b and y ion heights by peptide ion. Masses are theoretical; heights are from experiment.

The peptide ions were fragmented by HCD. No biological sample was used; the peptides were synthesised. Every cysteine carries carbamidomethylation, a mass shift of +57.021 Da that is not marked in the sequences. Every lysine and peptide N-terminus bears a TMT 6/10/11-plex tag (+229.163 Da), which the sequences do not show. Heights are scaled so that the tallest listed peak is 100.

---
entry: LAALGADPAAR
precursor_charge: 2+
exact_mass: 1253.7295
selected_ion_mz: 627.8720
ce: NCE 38
peaks:
- {mz: 175.1190, intensity: 17, ann: "y1"}
- {mz: 246.1561, intensity: 2, ann: "y2"}
- {mz: 343.2543, intensity: 15, ann: "b1"}
- {mz: 414.2459, intensity: 100, ann: "y4"}
- {mz: 485.3285, intensity: 12, ann: "b3"}
- {mz: 598.4125, intensity: 4, ann: "b4"}
- {mz: 655.4340, intensity: 3, ann: "b5"}
- {mz: 657.3315, intensity: 1, ann: "y7"}
- {mz: 726.4711, intensity: 2, ann: "b6"}
- {mz: 841.4981, intensity: 16, ann: "b7"}
- {mz: 912.4897, intensity: 2, ann: "y10"}

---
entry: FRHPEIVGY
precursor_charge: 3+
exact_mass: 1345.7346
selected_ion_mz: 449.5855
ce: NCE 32
peaks:
- {mz: 182.0812, intensity: 29, ann: "y1"}
- {mz: 239.1026, intensity: 17, ann: "y2"}
- {mz: 335.7030, intensity: 3, ann: "b3^2"}
- {mz: 384.2293, intensity: 1, ann: "b4^2"}
- {mz: 448.7506, intensity: 100, ann: "b5^2"}
- {mz: 505.2927, intensity: 53, ann: "b6^2"}
- {mz: 533.3397, intensity: 3, ann: "b2"}
- {mz: 554.8269, intensity: 20, ann: "b7^2"}
- {mz: 583.3376, intensity: 24, ann: "b8^2"}
- {mz: 670.3986, intensity: 1, ann: "b3"}
- {mz: 896.4940, intensity: 4, ann: "b5"}
- {mz: 1009.5781, intensity: 2, ann: "b6"}

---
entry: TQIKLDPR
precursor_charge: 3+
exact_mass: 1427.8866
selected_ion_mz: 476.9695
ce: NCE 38
peaks:
- {mz: 175.1190, intensity: 25, ann: "y1"}
- {mz: 272.1717, intensity: 100, ann: "y2"}
- {mz: 331.2179, intensity: 3, ann: "b1"}
- {mz: 459.2765, intensity: 4, ann: "b2"}
- {mz: 465.3128, intensity: 4, ann: "b4^2"}
- {mz: 521.8549, intensity: 3, ann: "b5^2"}
- {mz: 572.3605, intensity: 2, ann: "b3"}
- {mz: 579.3683, intensity: 42, ann: "b6^2"}

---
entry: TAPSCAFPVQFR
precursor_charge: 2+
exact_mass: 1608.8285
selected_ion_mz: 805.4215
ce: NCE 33
peaks:
- {mz: 175.1190, intensity: 32, ann: "y1"}
- {mz: 322.1874, intensity: 7, ann: "y2"}
- {mz: 331.2179, intensity: 80, ann: "b1"}
- {mz: 402.2550, intensity: 100, ann: "b2"}
- {mz: 450.2459, intensity: 4, ann: "y3"}
- {mz: 549.3143, intensity: 3, ann: "y4"}
- {mz: 586.3398, intensity: 7, ann: "b4"}
- {mz: 604.7977, intensity: 6, ann: "y10^2"}
- {mz: 640.3162, intensity: 3, ann: "y11^2"}
- {mz: 646.3671, intensity: 32, ann: "y5"}
- {mz: 746.3704, intensity: 13, ann: "b5"}
- {mz: 793.4355, intensity: 15, ann: "y6"}
- {mz: 817.4075, intensity: 34, ann: "b6"}
- {mz: 864.4727, intensity: 10, ann: "y7"}
- {mz: 964.4760, intensity: 56, ann: "b7"}
- {mz: 1024.5033, intensity: 7, ann: "y8"}
- {mz: 1111.5353, intensity: 7, ann: "y9"}
- {mz: 1160.5972, intensity: 9, ann: "b9"}
- {mz: 1208.5881, intensity: 74, ann: "y10"}
- {mz: 1279.6252, intensity: 27, ann: "y11"}
- {mz: 1288.6558, intensity: 5, ann: "b10"}
- {mz: 1435.7241, intensity: 3, ann: "b11"}

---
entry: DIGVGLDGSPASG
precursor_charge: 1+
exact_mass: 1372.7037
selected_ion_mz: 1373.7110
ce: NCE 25
peaks:
- {mz: 331.1612, intensity: 7, ann: "y4"}
- {mz: 345.1971, intensity: 9, ann: "b1"}
- {mz: 458.2812, intensity: 14, ann: "b2"}
- {mz: 515.3027, intensity: 8, ann: "b3"}
- {mz: 614.3711, intensity: 34, ann: "b4"}
- {mz: 671.3926, intensity: 10, ann: "b5"}
- {mz: 703.3257, intensity: 1, ann: "y8"}
- {mz: 760.3472, intensity: 4, ann: "y9"}
- {mz: 784.4766, intensity: 20, ann: "b6"}
- {mz: 859.4156, intensity: 3, ann: "y10"}
- {mz: 899.5035, intensity: 100, ann: "b7"}
- {mz: 916.4371, intensity: 9, ann: "y11"}
- {mz: 956.5250, intensity: 13, ann: "b8"}
- {mz: 1029.5211, intensity: 7, ann: "y12"}
- {mz: 1043.5570, intensity: 79, ann: "b9"}
- {mz: 1211.6470, intensity: 14, ann: "b11"}
- {mz: 1298.6790, intensity: 11, ann: "b12"}

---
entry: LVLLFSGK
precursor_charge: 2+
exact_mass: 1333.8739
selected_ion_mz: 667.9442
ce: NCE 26
peaks:
- {mz: 343.2543, intensity: 83, ann: "b1"}
- {mz: 376.2757, intensity: 29, ann: "y1"}
- {mz: 433.2972, intensity: 29, ann: "y2"}
- {mz: 442.3227, intensity: 92, ann: "b2"}
- {mz: 520.3292, intensity: 80, ann: "y3"}
- {mz: 555.4067, intensity: 72, ann: "b3"}
- {mz: 667.3976, intensity: 100, ann: "y4"}
- {mz: 780.4817, intensity: 83, ann: "y5"}
- {mz: 815.5592, intensity: 51, ann: "b5"}
- {mz: 893.5658, intensity: 80, ann: "y6"}
- {mz: 902.5912, intensity: 29, ann: "b6"}
- {mz: 959.6127, intensity: 11, ann: "b7"}
- {mz: 992.6342, intensity: 67, ann: "y7"}

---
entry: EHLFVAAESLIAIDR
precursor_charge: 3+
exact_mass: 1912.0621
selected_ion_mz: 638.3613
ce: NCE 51
peaks:
- {mz: 175.1190, intensity: 25, ann: "y1"}
- {mz: 248.6395, intensity: 15, ann: "b2^2"}
- {mz: 290.1459, intensity: 3, ann: "y2"}
- {mz: 305.1815, intensity: 15, ann: "b3^2"}
- {mz: 359.2128, intensity: 43, ann: "b1"}
- {mz: 378.7157, intensity: 9, ann: "b4^2"}
- {mz: 403.2299, intensity: 3, ann: "y3"}
- {mz: 428.2499, intensity: 2, ann: "b5^2"}
- {mz: 474.2671, intensity: 7, ann: "y4"}
- {mz: 496.2717, intensity: 100, ann: "b2"}
- {mz: 587.3511, intensity: 5, ann: "y5"}
- {mz: 609.3558, intensity: 25, ann: "b3"}
- {mz: 700.4352, intensity: 2, ann: "y6"}
- {mz: 756.4242, intensity: 5, ann: "b4"}
- {mz: 787.4672, intensity: 3, ann: "y7"}

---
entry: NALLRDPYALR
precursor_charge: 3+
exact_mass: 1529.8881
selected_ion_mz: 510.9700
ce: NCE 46
peaks:
- {mz: 175.1190, intensity: 81, ann: "y1"}
- {mz: 288.2030, intensity: 8, ann: "y2"}
- {mz: 310.1818, intensity: 2, ann: "y5^2"}
- {mz: 344.2131, intensity: 45, ann: "b1"}
- {mz: 359.2401, intensity: 17, ann: "y3"}
- {mz: 399.2634, intensity: 12, ann: "b5^2"}
- {mz: 415.2502, intensity: 97, ann: "b2"}
- {mz: 456.7769, intensity: 36, ann: "b6^2"}
- {mz: 522.3035, intensity: 15, ann: "y4"}
- {mz: 528.3343, intensity: 60, ann: "b3"}
- {mz: 586.8349, intensity: 10, ann: "b8^2"}
- {mz: 594.3484, intensity: 2, ann: "y10^2"}
- {mz: 619.3562, intensity: 100, ann: "y5"}
- {mz: 622.3535, intensity: 3, ann: "b9^2"}
- {mz: 641.4184, intensity: 15, ann: "b4"}
- {mz: 734.3832, intensity: 3, ann: "y6"}
- {mz: 1172.6625, intensity: 2, ann: "b8"}

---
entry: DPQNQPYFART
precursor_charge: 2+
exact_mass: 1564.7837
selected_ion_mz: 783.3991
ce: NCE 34
peaks:
- {mz: 276.1666, intensity: 2, ann: "y2"}
- {mz: 345.1971, intensity: 100, ann: "b1"}
- {mz: 347.2037, intensity: 4, ann: "y3"}
- {mz: 442.2499, intensity: 3, ann: "b2"}
- {mz: 494.2722, intensity: 3, ann: "y4"}
- {mz: 570.3085, intensity: 9, ann: "b3"}
- {mz: 611.3042, intensity: 3, ann: "y10^2"}
- {mz: 657.3355, intensity: 2, ann: "y5"}
- {mz: 684.3514, intensity: 12, ann: "b4"}
- {mz: 723.8700, intensity: 7, ann: "b10^2"}
- {mz: 754.3882, intensity: 17, ann: "y6"}
- {mz: 812.4100, intensity: 22, ann: "b5"}
- {mz: 882.4468, intensity: 4, ann: "y7"}
- {mz: 996.4897, intensity: 7, ann: "y8"}
- {mz: 1072.5261, intensity: 3, ann: "b7"}
- {mz: 1124.5483, intensity: 1, ann: "y9"}
- {mz: 1219.5945, intensity: 2, ann: "b8"}
- {mz: 1221.6011, intensity: 64, ann: "y10"}

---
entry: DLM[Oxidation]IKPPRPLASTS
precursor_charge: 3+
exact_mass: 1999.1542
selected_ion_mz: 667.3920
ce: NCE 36
peaks:
- {mz: 207.0975, intensity: 25, ann: "y2"}
- {mz: 345.1971, intensity: 75, ann: "b1"}
- {mz: 458.2812, intensity: 25, ann: "b2"}
- {mz: 538.3329, intensity: 100, ann: "b5^2"}
- {mz: 641.8876, intensity: 25, ann: "y10^2"}
- {mz: 925.5101, intensity: 100, ann: "y9"}

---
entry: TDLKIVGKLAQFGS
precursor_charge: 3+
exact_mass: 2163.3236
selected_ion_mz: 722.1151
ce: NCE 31
peaks:
- {mz: 163.0713, intensity: 4, ann: "y2"}
- {mz: 310.1397, intensity: 9, ann: "y3"}
- {mz: 331.2179, intensity: 12, ann: "b1"}
- {mz: 438.1983, intensity: 9, ann: "y4"}
- {mz: 446.2448, intensity: 100, ann: "b2"}
- {mz: 458.7970, intensity: 41, ann: "b4^2"}
- {mz: 515.3391, intensity: 71, ann: "b5^2"}
- {mz: 559.3289, intensity: 7, ann: "b3"}
- {mz: 564.8733, intensity: 95, ann: "b6^2"}
- {mz: 593.3840, intensity: 11, ann: "b7^2"}
- {mz: 772.0129, intensity: 20, ann: "b8^2"}
- {mz: 803.5082, intensity: 12, ann: "y11^2"}
- {mz: 828.5550, intensity: 18, ann: "b9^2"}
- {mz: 860.0503, intensity: 93, ann: "y12^2"}
- {mz: 864.0735, intensity: 18, ann: "b10^2"}
- {mz: 917.5638, intensity: 16, ann: "y13^2"}
- {mz: 928.1028, intensity: 14, ann: "b11^2"}
- {mz: 979.5774, intensity: 5, ann: "y7"}
- {mz: 1036.5989, intensity: 30, ann: "y8"}
- {mz: 1135.6672, intensity: 18, ann: "y9"}
- {mz: 1248.7513, intensity: 5, ann: "y10"}

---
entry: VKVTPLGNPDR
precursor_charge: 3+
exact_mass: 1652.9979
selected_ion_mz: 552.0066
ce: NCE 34
peaks:
- {mz: 175.1190, intensity: 97, ann: "y1"}
- {mz: 329.2386, intensity: 10, ann: "b1"}
- {mz: 343.7519, intensity: 23, ann: "b2^2"}
- {mz: 384.7036, intensity: 6, ann: "y7^2"}
- {mz: 387.1987, intensity: 5, ann: "y3"}
- {mz: 393.2861, intensity: 34, ann: "b3^2"}
- {mz: 435.2274, intensity: 2, ann: "y8^2"}
- {mz: 443.8099, intensity: 100, ann: "b4^2"}
- {mz: 501.2416, intensity: 1, ann: "y4"}
- {mz: 548.8784, intensity: 21, ann: "b6^2"}
- {mz: 558.2631, intensity: 10, ann: "y5"}
- {mz: 577.3891, intensity: 21, ann: "b7^2"}
- {mz: 634.4105, intensity: 43, ann: "b8^2"}
- {mz: 663.3906, intensity: 15, ann: "y10^2"}
- {mz: 671.3471, intensity: 3, ann: "y6"}
- {mz: 682.9370, intensity: 1, ann: "b9^2"}
- {mz: 686.4965, intensity: 2, ann: "b2"}
- {mz: 740.4504, intensity: 42, ann: "b10^2"}
- {mz: 768.3999, intensity: 30, ann: "y7"}
- {mz: 785.5649, intensity: 2, ann: "b3"}
- {mz: 869.4476, intensity: 7, ann: "y8"}
- {mz: 886.6126, intensity: 4, ann: "b4"}
- {mz: 968.5160, intensity: 3, ann: "y9"}

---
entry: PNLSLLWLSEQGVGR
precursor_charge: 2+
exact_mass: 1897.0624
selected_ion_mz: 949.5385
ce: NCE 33
peaks:
- {mz: 175.1190, intensity: 37, ann: "y1"}
- {mz: 232.1404, intensity: 14, ann: "y2"}
- {mz: 388.2303, intensity: 17, ann: "y4"}
- {mz: 441.2659, intensity: 45, ann: "b2"}
- {mz: 516.2889, intensity: 52, ann: "y5"}
- {mz: 554.3500, intensity: 63, ann: "b3"}
- {mz: 641.3820, intensity: 70, ann: "b4"}
- {mz: 645.3315, intensity: 11, ann: "y6"}
- {mz: 732.3635, intensity: 40, ann: "y7"}
- {mz: 754.4661, intensity: 69, ann: "b5"}
- {mz: 845.4476, intensity: 25, ann: "y8"}
- {mz: 867.5501, intensity: 100, ann: "b6"}
- {mz: 1031.5269, intensity: 53, ann: "y9"}
- {mz: 1053.6294, intensity: 46, ann: "b7"}
- {mz: 1144.6110, intensity: 42, ann: "y10"}
- {mz: 1166.7135, intensity: 36, ann: "b8"}
- {mz: 1253.7455, intensity: 10, ann: "b9"}
- {mz: 1257.6949, intensity: 27, ann: "y11"}
- {mz: 1344.7271, intensity: 37, ann: "y12"}
- {mz: 1382.7881, intensity: 17, ann: "b10"}
- {mz: 1457.8110, intensity: 12, ann: "y13"}
- {mz: 1510.8467, intensity: 9, ann: "b11"}
- {mz: 1571.8540, intensity: 11, ann: "y14"}

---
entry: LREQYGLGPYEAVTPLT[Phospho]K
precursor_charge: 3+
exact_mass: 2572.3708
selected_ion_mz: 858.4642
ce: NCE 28
peaks:
- {mz: 343.2543, intensity: 5, ann: "b1"}
- {mz: 376.2757, intensity: 39, ann: "y1"}
- {mz: 378.7319, intensity: 4, ann: "b4^2"}
- {mz: 384.2169, intensity: 28, ann: "y4^2"}
- {mz: 434.7408, intensity: 16, ann: "y5^2"}
- {mz: 499.3554, intensity: 2, ann: "b2"}
- {mz: 545.3163, intensity: 6, ann: "b7^2"}
- {mz: 573.8271, intensity: 7, ann: "b8^2"}
- {mz: 622.3535, intensity: 6, ann: "b9^2"}
- {mz: 703.8851, intensity: 15, ann: "b10^2"}
- {mz: 767.4266, intensity: 26, ann: "y4"}
- {mz: 768.4064, intensity: 79, ann: "b11^2"}
- {mz: 803.9250, intensity: 93, ann: "b12^2"}
- {mz: 853.4592, intensity: 100, ann: "b13^2"}
- {mz: 868.4742, intensity: 17, ann: "y5"}
- {mz: 903.9830, intensity: 82, ann: "b14^2"}
- {mz: 967.5427, intensity: 4, ann: "y6"}
- {mz: 1009.0515, intensity: 6, ann: "b16^2"}
- {mz: 1038.5798, intensity: 3, ann: "y7"}
- {mz: 1089.6254, intensity: 9, ann: "b7"}
- {mz: 1146.6469, intensity: 8, ann: "b8"}
- {mz: 1606.8427, intensity: 4, ann: "b12"}
- {mz: 1705.9111, intensity: 5, ann: "b13"}
- {mz: 1806.9587, intensity: 4, ann: "b14"}